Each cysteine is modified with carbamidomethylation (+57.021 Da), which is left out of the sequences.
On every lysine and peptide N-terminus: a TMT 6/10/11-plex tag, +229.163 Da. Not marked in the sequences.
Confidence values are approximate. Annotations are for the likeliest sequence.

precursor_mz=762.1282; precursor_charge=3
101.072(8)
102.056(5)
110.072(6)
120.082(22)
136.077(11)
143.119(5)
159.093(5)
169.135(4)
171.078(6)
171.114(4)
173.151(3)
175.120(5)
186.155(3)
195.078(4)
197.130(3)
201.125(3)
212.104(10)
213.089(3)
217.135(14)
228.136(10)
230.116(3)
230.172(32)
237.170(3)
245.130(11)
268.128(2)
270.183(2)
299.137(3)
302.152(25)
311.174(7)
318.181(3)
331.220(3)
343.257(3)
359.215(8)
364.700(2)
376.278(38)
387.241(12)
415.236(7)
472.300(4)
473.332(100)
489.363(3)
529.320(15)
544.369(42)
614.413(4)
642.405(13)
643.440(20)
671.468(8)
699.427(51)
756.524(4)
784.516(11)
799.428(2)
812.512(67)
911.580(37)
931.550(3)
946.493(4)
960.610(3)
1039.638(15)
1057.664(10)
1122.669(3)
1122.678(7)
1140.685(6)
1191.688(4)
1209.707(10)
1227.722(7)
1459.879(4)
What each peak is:
Q immonium: 101.072
E immonium: 102.056
F immonium: 120.082
internal-LG-CO: 143.119
internal-LG: 171.114
internal-QT-H2O: 212.104
internal-PF-CO: 217.135
internal-VQ: 228.136
internal-QT: 230.116
whole tag: 230.172
y_2++: 237.170
internal-PF: 245.130
internal-GIV: 270.183
internal-PFG: 302.152
internal-FGL: 318.181
a_1: 331.220
b_1: 359.215
y_1: 376.278
internal-PFGL: 415.236
b_2: 472.300
y_2: 473.332
b_3: 529.320
y_3: 544.369
a_4: 614.413
b_4: 642.405
y_4: 643.440
b_5: 699.427
y_5: 756.524
a_6: 784.516
b_6: 812.512
b_7: 911.580
y_7: 960.610
b_8: 1039.638
y_8: 1057.664
b_9-H2O: 1122.669
b_9: 1140.685
b_10-H2O: 1209.707
b_10: 1227.722
Peptide candidates:
#1 ELGIGIVQTSPFGLVAPK, 99%
Theoretical neutral mass: 2283.3608 Da
Precursor error: +0.9 ppm
Explained intensity: 84%
Bond coverage: 16 of 17
Neutral mass: 2283.363 Da
Stretches of unproven order: F12-G13

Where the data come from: The sample originates from Cupriavidus necator H16. Experimental condition: strain: H16; material: cells. Proteins were subjected to digestion with trypsin. These spectra were measured on Q Exactive. Processing: isotope clusters collapsed and converted to charge 1; other peaks left as measured.